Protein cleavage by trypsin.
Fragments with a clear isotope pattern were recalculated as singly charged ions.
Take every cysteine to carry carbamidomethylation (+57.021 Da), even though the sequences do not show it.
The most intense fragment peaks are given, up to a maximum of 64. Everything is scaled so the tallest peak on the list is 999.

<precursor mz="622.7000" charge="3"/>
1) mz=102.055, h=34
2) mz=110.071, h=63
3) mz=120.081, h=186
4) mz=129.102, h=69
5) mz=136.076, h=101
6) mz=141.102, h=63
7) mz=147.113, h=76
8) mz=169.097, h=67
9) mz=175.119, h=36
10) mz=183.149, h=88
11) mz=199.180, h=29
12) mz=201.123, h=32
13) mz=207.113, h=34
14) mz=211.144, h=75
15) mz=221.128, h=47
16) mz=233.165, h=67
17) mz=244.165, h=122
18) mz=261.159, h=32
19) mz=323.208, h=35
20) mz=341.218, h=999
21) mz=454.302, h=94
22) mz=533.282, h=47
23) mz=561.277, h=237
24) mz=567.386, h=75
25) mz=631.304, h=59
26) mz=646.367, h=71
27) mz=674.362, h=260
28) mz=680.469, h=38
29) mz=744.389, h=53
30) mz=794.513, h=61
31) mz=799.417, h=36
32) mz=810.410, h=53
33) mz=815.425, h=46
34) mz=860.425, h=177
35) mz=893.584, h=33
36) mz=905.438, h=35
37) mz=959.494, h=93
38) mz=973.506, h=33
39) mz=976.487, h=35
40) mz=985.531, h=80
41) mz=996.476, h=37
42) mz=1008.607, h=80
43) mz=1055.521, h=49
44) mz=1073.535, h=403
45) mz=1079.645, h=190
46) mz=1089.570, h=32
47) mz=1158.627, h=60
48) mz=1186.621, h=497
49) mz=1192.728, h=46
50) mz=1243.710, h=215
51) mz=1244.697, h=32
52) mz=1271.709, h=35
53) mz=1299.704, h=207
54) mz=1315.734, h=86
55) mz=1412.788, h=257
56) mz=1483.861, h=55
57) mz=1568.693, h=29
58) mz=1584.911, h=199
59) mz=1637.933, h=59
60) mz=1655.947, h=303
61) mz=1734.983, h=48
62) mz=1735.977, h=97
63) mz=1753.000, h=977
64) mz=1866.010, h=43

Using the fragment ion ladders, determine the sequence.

The neutral mass of the precursor (m/z 622.7000, 3+) is 1865.078 Da.

y series (read from the C-terminus; start 19.018, water plus a proton):
y1 147.113: +128.095 = K
y2 244.165: +97.052 = P
y3 341.218: +97.053 = P
y4 454.302: +113.084 = L/I
y5 567.386: +113.084 = L/I
y6 680.469: +113.083 = L/I
y7 794.513: +114.044 = N
y8 893.584: +99.071 = V
y9 1008.607: +115.023 = D
y10 1079.645: +71.038 = A
y11 1192.728: +113.083 = L/I
y? 1483.861: +291.133 = a gap (could be Q + Y, in either order)
y? 1584.911: +101.050 = T
y? 1655.947: +71.036 = A
y? 1753.000: +97.053 = P
From: last y ion; to: whole peptide (MH+); difference: 113.09 = L/I

b fragments, read from the N-terminus, starting with one proton (1.007):
b2 211.144: +210.137 = a gap (could be L/I + P, in either order)
b? 674.362: +463.218 = residues left unassigned
b? 973.506: +299.144 = a gap (could be L/I + W, in either order)
b? 1186.621: +213.115 = a gap (could be G + R, or N + V, in either order)
b? 1299.704: +113.083 = L/I
b? 1412.788: +113.084 = L/I

Result: LPAT[gap 291.133]LADVNLLLPPK, incomplete where a mass is shown. Leu and Ile weigh the same, so both are written L.

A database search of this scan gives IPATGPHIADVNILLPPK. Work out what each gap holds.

GPH weighs 291.133, for the gap of 291.133.
Calculated mass 1865.077 Da; observed 1865.078 Da.

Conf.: confident
Marked peaks:
H immonium	110.071
y1-H2O	129.102
internal PA-CO	141.102
y1	147.113
internal PA	169.097
a2	183.149
b2	211.144
y2	244.165
y3-H2O	323.208
y3	341.218
y4	454.302
internal PATGPH	561.277
y5	567.386
a7	646.367
b7	674.362
y6	680.469
y7	794.513
y8	893.584
b10	973.506
y9	1008.607
y10	1079.645
a12	1158.627
b12	1186.621
y11	1192.728
a13	1271.709
b13	1299.704
b14	1412.788
y14	1483.861
y15	1584.911
y16-H2O	1637.933
y16	1655.947
y17-H2O	1734.983
y17-NH3	1735.977
y17	1753.000